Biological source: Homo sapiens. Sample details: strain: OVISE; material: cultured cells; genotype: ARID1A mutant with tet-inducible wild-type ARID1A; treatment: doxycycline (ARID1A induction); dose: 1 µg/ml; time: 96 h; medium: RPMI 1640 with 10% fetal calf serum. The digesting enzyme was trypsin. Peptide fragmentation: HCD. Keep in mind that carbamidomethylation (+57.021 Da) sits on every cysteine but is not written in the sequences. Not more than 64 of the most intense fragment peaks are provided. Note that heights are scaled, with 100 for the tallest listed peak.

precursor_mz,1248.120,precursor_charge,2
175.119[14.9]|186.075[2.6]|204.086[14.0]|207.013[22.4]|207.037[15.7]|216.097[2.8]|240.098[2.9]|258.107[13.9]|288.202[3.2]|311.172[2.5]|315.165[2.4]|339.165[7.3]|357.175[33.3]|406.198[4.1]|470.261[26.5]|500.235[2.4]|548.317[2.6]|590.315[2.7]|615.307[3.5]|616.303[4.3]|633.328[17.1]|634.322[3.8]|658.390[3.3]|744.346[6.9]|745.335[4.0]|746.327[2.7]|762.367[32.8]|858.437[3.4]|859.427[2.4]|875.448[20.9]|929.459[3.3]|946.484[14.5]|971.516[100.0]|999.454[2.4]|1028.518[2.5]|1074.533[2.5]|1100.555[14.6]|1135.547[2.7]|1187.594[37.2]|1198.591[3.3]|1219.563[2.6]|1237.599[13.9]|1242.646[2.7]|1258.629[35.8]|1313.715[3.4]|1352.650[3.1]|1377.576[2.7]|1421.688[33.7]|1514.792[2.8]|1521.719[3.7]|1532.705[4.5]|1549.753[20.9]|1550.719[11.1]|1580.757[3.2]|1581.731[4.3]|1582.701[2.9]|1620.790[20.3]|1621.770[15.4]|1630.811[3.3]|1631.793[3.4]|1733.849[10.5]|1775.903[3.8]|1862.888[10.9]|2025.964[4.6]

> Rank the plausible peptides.
* (+42.01)-TNVLYELAQYASEPSEQELLR [secure]

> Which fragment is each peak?
y1	175.119
y2	288.202
y5	658.390
y8	971.516
y9	1100.555
y10	1187.594
y11	1258.629
y12	1421.688
y13	1549.753
y14	1620.790
y15	1733.849
y16	1862.888
y17	2025.964
b2	258.107
b3	357.175
b4	470.261
b5	633.328
b6	762.367
b7	875.448
b8	946.484
b9	1074.533
b10	1237.599
b14	1621.770
y13-NH3	1532.705
b2-H2O	240.098
b3-H2O	339.165
b5-H2O	615.307
b5-NH3	616.303
b6-H2O	744.346
b6-NH3	745.335
b7-NH3	858.437
b8-NH3	929.459
internal LYE	406.198
internal EQEL	500.235

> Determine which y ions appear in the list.
y1, y2, y5, y8, y9, y10, y11, y12, y13, y14, y15, y16 and y17.

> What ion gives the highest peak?
It is y8 at m/z 971.516: the last 8 residues (PSEQELLR), charge 1+.

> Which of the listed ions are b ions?
b2, b3, b4, b5, b6, b7, b8, b9, b10 and b14.